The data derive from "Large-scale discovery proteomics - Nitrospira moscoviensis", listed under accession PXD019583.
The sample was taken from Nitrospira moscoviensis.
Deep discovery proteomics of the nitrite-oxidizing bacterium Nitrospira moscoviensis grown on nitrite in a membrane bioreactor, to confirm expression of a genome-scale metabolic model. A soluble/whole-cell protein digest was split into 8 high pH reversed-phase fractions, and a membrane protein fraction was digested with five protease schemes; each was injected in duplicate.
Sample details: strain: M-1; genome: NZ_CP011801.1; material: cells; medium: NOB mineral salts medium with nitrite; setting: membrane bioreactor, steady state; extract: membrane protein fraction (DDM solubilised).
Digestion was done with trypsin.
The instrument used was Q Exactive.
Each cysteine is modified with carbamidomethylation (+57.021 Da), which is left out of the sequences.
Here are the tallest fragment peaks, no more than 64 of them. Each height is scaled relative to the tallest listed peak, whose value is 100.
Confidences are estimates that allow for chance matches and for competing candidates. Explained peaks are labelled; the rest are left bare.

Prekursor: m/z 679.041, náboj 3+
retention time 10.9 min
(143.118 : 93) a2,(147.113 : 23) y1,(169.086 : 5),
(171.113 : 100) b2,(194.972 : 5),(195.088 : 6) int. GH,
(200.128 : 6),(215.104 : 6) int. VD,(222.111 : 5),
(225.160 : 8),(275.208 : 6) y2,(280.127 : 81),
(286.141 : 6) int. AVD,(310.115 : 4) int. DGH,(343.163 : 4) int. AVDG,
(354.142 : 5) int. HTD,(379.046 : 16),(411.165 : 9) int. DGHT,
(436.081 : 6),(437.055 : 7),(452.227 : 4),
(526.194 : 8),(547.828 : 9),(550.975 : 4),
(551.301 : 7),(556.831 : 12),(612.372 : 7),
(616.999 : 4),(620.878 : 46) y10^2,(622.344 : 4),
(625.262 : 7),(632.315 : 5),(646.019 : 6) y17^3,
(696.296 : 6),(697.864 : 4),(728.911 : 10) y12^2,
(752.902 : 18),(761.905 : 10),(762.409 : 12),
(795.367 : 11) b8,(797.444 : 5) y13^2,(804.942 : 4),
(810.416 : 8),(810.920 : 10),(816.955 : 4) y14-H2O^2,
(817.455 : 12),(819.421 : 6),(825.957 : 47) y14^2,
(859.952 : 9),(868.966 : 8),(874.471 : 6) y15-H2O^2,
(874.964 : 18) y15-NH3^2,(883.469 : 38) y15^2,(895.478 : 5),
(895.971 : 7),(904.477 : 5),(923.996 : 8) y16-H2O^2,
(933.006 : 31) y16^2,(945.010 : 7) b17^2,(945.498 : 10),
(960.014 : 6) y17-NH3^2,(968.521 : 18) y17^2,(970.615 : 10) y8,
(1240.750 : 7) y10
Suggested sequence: VAVDGHTDNRPIRSELKK
Reliability: confident, 99%
Modifications: none
Theoretical neutral mass: 2034.0970 Da
Bonds covered: 10 of 17
Protein: Putative Outer membrane protein, OmpA/MotB family (NITMOv2_0198, A0A0K2G6R5)
Organism: Nitrospira moscoviensis
Order not shown by the fragments: T7-D8, N9-R10, P11-L16